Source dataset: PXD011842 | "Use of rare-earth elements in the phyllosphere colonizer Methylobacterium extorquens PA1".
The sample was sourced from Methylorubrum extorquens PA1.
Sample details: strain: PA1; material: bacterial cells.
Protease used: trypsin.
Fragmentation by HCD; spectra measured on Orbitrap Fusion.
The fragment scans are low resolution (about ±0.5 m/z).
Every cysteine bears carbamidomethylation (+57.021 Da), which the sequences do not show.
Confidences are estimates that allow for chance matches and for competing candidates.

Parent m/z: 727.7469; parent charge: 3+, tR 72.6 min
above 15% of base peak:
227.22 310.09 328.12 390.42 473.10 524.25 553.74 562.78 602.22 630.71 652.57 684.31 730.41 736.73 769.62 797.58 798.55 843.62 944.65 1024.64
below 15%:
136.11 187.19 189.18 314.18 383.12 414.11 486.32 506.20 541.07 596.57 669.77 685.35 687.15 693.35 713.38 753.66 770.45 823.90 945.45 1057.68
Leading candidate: IVRDVTIPETITIQELANR - high
Chemical formula: C95H165N27O31
Error: +1.1 ppm
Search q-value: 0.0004
From protein: Translation initiation factor IF-2 (infB, A0A2N9AQR3)
Location: 401-419
Precursor neutral mass: 2180.219 Da
Residues whose order the peaks leave open: I1-I7, P8-T10, E15-R19
Peaks accounted for:
473.10  y8 2+ or y4
553.74  b10-H2O 2+
562.78  b10 2+
602.22  y5
693.35  y12 2+
713.38  y6-NH3
730.41  y6
769.62  a7
797.58  b7
798.55  b7 M+1
843.62  y7
944.65  y8
945.45  y8 M+1
1057.68  y9